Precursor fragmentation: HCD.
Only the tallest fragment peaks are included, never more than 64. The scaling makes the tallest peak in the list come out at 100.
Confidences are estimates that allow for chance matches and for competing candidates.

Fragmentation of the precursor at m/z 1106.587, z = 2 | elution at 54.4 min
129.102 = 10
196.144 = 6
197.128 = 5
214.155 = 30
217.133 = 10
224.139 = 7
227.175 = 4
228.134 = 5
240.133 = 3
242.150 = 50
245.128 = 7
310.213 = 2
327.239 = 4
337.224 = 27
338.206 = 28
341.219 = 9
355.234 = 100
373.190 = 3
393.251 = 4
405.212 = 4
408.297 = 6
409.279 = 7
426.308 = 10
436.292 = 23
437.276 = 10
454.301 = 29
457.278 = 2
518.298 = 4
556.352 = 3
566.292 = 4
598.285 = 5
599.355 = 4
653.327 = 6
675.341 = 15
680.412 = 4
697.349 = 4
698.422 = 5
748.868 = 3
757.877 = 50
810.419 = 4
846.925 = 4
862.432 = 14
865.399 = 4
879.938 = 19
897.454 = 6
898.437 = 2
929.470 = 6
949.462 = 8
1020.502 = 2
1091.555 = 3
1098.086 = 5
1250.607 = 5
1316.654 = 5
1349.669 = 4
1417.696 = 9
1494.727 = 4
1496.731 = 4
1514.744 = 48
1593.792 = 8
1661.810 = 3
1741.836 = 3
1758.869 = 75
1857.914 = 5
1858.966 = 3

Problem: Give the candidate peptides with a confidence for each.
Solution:
  QILVPFPPQTAASPDEQKVF, very high

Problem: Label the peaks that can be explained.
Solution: {"internal VP": 197.128, "a2": 214.155, "internal PF-CO": 217.133, "b2-H2O": 224.139, "internal IL": 227.175, "b2": 242.150, "internal PF": 245.128, "internal LVP": 310.213, "a3": 327.239, "b3-H2O": 337.224, "b3-NH3": 338.206, "b3": 355.234, "y3": 393.251, "a4": 426.308, "b4-H2O": 436.292, "b4-NH3": 437.276, "b4": 454.301, "internal LVPF": 457.278, "internal PPQTAA": 566.292, "internal PDEQK": 598.285, "b6-H2O": 680.412, "internal PDEQKV": 697.349, "b6": 698.422, "y14-H2O^2": 748.868, "y14^2": 757.877, "y7": 862.432, "y16^2": 879.938, "y17^2": 929.470, "y8": 949.462, "y9": 1020.502, "y13": 1417.696, "y14-H2O": 1496.731, "y14": 1514.744, "y15": 1661.810, "y16-NH3": 1741.836, "y16": 1758.869}